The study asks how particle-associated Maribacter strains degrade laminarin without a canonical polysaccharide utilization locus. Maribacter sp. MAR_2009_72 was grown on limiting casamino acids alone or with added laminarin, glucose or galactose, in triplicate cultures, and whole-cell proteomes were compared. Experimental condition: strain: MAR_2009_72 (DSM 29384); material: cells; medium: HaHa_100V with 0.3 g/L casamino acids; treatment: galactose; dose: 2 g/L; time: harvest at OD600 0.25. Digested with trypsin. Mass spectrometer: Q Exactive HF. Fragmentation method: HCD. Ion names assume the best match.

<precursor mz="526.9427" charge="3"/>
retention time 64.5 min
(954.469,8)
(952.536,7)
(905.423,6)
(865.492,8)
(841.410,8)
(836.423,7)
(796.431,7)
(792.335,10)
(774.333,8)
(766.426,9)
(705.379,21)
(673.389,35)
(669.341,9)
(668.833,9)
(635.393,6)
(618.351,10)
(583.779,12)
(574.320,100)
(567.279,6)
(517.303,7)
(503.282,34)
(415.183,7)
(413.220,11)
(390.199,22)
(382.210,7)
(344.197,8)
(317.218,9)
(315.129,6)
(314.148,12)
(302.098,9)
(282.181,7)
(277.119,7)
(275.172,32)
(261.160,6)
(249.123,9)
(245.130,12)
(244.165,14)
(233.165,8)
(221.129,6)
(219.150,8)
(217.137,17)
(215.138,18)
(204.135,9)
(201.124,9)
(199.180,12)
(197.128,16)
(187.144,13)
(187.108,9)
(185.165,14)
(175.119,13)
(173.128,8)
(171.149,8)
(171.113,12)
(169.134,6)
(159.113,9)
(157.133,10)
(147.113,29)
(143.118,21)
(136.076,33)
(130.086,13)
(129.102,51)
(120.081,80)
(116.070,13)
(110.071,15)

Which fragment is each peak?
y1 147.113 | y2 204.135 | y3 317.218 | y3^2+ 159.113 | y5 517.303 | y6 618.351 | y7 705.379 | y8 836.423 | b2 245.130 | b3 344.197 | y1-H2O 129.102 | y1-NH3 130.086 | y2-NH3 187.108 | b4-H2O 413.220 | a2 217.137

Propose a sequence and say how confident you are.
MLVSLAGAMSTAELGK
Estimated confidence: high

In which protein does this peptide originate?
Homospermidine synthase (Spermidine-specific) (SAMN05192545_3116, A0ABY0UVL1, Maribacter dokdonensis), residues 41 to 56; it is shared, with other genes numbering 3.